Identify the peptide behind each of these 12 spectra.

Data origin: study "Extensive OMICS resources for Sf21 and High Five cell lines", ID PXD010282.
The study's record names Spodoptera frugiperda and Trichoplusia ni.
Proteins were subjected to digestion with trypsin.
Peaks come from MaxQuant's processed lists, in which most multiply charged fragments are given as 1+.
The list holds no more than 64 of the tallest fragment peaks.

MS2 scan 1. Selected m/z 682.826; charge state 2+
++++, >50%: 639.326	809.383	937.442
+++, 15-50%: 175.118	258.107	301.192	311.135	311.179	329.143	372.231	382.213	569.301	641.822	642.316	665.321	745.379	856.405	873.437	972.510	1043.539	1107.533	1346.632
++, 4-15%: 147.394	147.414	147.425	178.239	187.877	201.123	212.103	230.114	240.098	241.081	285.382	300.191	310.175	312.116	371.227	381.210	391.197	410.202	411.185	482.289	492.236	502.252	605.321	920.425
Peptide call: QEAVQGM(+15.99)LTSER [99%]
PTMs: oxidation on M7
Formula: C54H93N17O22S
Organism: Trichoplusia ni
Measured neutral mass: 1363.637 Da
Order not shown by the fragments: Q1-E2, G6-M7, S10-E11
Peak identities: 175.118: y1, 391.197: y3, 492.236: y4, 605.321: y5, 809.383: y7, 937.442: y8, 1107.533: y10, 258.107: b2, 329.143: b3, 745.379: y7-CH4SO, 873.437: y8-CH4SO, 920.425: y8-NH3, 972.510: y9-CH4SO, 1043.539: y10-CH4SO, 240.098: b2-H2O, 241.081: b2-NH3, 311.135: b3-H2O, 312.116: b3-NH3, 410.202: b4-H2O, 411.185: b4-NH3, 230.114: a2

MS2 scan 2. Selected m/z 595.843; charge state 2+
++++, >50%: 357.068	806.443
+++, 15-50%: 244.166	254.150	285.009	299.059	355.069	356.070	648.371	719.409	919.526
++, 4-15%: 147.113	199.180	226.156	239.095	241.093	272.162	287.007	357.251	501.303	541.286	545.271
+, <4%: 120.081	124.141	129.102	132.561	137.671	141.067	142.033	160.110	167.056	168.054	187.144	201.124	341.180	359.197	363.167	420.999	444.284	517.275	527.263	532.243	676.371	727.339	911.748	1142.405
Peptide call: GTIISAFGSLPK [99%]
PTMs: none
Formula: C55H91N13O16
Measured neutral mass: 1189.671 Da
Order not shown by the fragments: G1-I3
Peak identities: 147.113: y1, 244.166: y2, 357.251: y3, 444.284: y4, 501.303: y5, 648.371: y6, 719.409: y7, 806.443: y8, 919.526: y9, 272.162: b3, 129.102: y1-H2O, 226.156: y2-H2O, 141.067: b2-H2O, 254.150: b3-H2O, 201.124: internal IS, 363.167: internal SAFG, 120.081: immonium F

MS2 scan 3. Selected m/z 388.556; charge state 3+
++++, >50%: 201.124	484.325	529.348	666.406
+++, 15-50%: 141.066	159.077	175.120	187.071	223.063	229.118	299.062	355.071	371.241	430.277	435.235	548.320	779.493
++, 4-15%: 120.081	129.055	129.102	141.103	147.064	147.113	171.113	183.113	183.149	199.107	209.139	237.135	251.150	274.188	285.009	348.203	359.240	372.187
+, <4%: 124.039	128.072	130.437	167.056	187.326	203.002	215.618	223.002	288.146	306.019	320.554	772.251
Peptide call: GETPLHVAAIR [99%]
PTMs: none
Formula: C51H86N16O15
Measured neutral mass: 1162.646 Da
Order not shown by the fragments: G1-E2, T3-P4, A9-I10
Peak identities: 175.120: y1, 359.240: y3, 430.277: y4, 529.348: y5, 666.406: y6, 779.493: y7, 187.071: b2, 159.077: a2, 348.203: internal PLH

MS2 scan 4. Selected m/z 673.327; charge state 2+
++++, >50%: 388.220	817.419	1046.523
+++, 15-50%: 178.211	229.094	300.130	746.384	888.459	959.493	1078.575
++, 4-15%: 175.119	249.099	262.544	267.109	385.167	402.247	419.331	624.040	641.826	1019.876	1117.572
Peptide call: NNASAAASAADNLR [99%]
PTMs: none
Formula: C52H88N20O22
Measured neutral mass: 1344.639 Da
Order not shown by the fragments: S8-D11, N12-L13
Peak identities: 175.119: y1, 402.247: y3, 746.384: y7, 817.419: y8, 888.459: y9, 959.493: y10, 1046.523: y11, 1117.572: y12, 229.094: b2, 300.130: b3

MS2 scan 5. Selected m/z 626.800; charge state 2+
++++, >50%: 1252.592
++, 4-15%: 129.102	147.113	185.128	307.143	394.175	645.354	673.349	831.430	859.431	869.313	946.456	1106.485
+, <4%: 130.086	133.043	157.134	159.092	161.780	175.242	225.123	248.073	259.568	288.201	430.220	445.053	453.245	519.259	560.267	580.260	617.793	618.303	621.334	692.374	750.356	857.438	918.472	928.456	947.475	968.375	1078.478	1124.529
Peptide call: RSC(+57.02)VGIWSC(+57.02)K [99%]
PTMs: carbamidomethylation on C3 and carbamidomethylation on C9
Formula: C52H85N17O15S2
Organism: Spodoptera frugiperda
Measured neutral mass: 1251.585 Da
Order not shown by the fragments: R1-V4
Peak identities: 147.113: y1, 307.143: y2, 394.175: y3, 580.260: y4, 750.356: y6, 560.267: b5, 673.349: b6, 859.431: b7, 430.220: b7(2+), 946.456: b8, 1106.485: b9, 129.102: y1-H2O, 130.086: y1-NH3, 831.430: y7-H2O, 1078.478: y9-H2O, 928.456: b8-H2O, 645.354: a6, 617.793: precursor-H2O(2+), 1252.592: precursor, 133.043: immonium C(cam), 159.092: immonium W

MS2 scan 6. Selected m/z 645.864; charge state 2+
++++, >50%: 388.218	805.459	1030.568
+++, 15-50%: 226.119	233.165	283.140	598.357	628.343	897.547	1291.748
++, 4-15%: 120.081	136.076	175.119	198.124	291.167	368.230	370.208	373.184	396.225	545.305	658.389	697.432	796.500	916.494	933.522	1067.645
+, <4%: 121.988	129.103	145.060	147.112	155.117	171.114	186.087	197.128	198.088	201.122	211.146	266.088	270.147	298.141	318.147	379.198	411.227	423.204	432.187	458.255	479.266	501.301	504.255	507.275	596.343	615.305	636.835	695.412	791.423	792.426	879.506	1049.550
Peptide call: FIPQFIELQR [99%]
PTMs: none
Formula: C62H95N15O15
Organism: Trichoplusia ni
Measured neutral mass: 1289.713 Da
Order not shown by the fragments: F1-I2, E7-Q9
Peak identities: 175.119: y1, 545.305: y4, 658.389: y5, 805.459: y6, 933.522: y7, 1030.568: y8, 916.494: y7-NH3, 458.255: y7-H2O(2+), 507.275: y8-NH3(2+), 233.165: a2, 120.081: immonium F

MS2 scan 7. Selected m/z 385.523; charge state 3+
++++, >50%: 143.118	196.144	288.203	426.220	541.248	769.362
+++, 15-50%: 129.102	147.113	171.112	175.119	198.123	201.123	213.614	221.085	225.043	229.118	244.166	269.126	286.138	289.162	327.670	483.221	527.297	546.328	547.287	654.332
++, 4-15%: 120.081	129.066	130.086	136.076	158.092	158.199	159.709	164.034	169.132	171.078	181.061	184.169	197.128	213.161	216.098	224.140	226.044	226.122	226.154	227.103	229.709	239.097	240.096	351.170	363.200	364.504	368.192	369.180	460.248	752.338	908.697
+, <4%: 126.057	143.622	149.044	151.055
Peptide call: SQGIDLDHNR [99%]
PTMs: none
Formula: C46H75N17O18
Organism: Trichoplusia ni
Measured neutral mass: 1153.547 Da
Order not shown by the fragments: S1-Q2, G3-I4
Peak identities: 175.119: y1, 289.162: y2, 426.220: y3, 213.614: y3(2+), 541.248: y4, 654.332: y5, 327.670: y5(2+), 769.362: y6, 216.098: b2, 158.092: y1-NH3, 752.338: y6-NH3, 368.192: b4-H2O, 369.180: b4-NH3, 483.221: b5-H2O, 286.138: internal GID

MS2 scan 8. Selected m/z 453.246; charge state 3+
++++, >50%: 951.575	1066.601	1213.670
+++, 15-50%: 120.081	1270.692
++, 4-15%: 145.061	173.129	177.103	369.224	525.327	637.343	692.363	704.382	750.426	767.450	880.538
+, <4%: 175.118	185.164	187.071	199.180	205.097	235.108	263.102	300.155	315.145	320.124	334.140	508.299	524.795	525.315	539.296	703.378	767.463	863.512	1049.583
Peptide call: SGFDALLERPPR [99%]
PTMs: none
Formula: C60H96N18O18
Organism: Trichoplusia ni
Measured neutral mass: 1356.716 Da
Order not shown by the fragments: L7-E8
Peak identities: 175.118: y1, 369.224: y3, 525.327: y4, 767.450: y6, 880.538: y7, 951.575: y8, 1066.601: y9, 1213.670: y10, 1270.692: y11, 145.061: b2, 508.299: y4-NH3, 637.343: y5-NH3, 750.426: y6-NH3, 863.512: y7-NH3, 1049.583: y9-NH3, 524.795: y9-H2O(2+), 177.103: internal GF-CO, 187.071: internal DA, 205.097: internal GF, 235.108: internal FD-CO, 263.102: internal FD, 300.155: internal DAL, 320.124: internal GFD, 334.140: internal FDA, 120.081: immonium F

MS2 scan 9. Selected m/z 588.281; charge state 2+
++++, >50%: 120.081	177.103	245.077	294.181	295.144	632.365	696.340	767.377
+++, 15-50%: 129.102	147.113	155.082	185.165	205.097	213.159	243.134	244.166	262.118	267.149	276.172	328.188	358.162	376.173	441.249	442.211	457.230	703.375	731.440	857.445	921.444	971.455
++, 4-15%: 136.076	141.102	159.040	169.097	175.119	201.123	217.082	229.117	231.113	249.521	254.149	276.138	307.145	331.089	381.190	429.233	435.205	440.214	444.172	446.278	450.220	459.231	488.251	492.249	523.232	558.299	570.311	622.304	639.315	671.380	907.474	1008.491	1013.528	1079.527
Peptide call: GFGFAGFTM(+15.99)PK [99%]
PTMs: oxidation on M9
Formula: C56H78N12O14S
Measured neutral mass: 1174.547 Da
Order not shown by the fragments: G1-F2, T8-M9
Peak identities: 147.113: y1, 244.166: y2, 492.249: y4, 639.315: y5, 696.340: y6, 767.377: y7, 205.097: b2, 262.118: b3, 129.102: y1-H2O, 703.375: y7-CH4SO, 907.474: y9-CH4SO, 177.103: a2, 120.081: immonium F

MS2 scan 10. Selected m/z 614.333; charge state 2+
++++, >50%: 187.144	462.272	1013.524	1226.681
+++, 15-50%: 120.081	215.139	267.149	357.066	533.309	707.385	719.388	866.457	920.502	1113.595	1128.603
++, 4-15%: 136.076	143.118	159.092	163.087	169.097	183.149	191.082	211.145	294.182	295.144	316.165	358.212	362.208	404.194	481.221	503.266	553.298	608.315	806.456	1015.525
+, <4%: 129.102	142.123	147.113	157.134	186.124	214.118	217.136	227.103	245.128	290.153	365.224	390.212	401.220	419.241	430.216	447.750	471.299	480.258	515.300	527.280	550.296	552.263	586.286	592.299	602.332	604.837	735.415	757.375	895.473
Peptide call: TIFFWAPAFK [99%]
PTMs: none
Formula: C65H86N12O12
Organism: Trichoplusia ni
Measured neutral mass: 1226.651 Da
Order not shown by the fragments: T1-I2, P7-A8
Peak identities: 147.113: y1, 294.182: y2, 462.272: y4, 533.309: y5, 719.388: y6, 866.457: y7, 1013.524: y8, 215.139: b2, 362.208: b3, 129.102: y1-H2O, 187.144: a2, 169.097: internal AP, 267.149: internal FF-CO, 295.144: internal FF, 316.165: internal PAF, 481.221: internal FFW, 552.263: internal FFWA, 120.081: immonium F, 159.092: immonium W

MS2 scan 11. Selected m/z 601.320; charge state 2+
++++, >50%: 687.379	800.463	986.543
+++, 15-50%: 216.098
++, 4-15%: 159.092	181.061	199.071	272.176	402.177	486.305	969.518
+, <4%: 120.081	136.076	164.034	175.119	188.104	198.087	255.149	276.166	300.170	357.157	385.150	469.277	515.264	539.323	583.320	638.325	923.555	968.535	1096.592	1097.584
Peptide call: SQWLSNPLTR [99%]
PTMs: none
Formula: C53H84N16O16
Organism: Trichoplusia ni
Measured neutral mass: 1200.625 Da
Order not shown by the fragments: S1-Q2, S5-N6, P7-L8
Peak identities: 175.119: y1, 276.166: y2, 486.305: y4, 687.379: y6, 800.463: y7, 986.543: y8, 216.098: b2, 402.177: b3, 515.264: b4, 469.277: y4-NH3, 583.320: y5-NH3, 968.535: y8-H2O, 969.518: y8-NH3, 1096.592: y9-H2O, 1097.584: y9-NH3, 198.087: b2-H2O, 199.071: b2-NH3, 385.150: b3-NH3, 188.104: a2, 272.176: internal WL-CO, 300.170: internal WL, 159.092: immonium W

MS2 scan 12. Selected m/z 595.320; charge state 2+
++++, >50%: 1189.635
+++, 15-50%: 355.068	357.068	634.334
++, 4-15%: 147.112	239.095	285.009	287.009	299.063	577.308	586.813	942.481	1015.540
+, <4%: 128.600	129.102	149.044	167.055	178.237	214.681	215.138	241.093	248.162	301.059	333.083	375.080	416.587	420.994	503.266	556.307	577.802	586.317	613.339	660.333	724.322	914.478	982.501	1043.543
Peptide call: RVTGYGPPNTK [90%]
PTMs: none
Formula: C52H84N16O16
Measured neutral mass: 1188.625 Da
Order not shown by the fragments: R1-Y5, P7-N9
Peak identities: 147.112: y1, 248.162: y2, 556.307: y5, 613.339: y6, 577.308: b5, 634.334: b6, 942.481: b9, 1043.543: b10, 129.102: y1-H2O, 1015.540: y10-H2O, 586.317: precursor-H2O(2+), 586.813: precursor-NH3(2+), 1189.635: precursor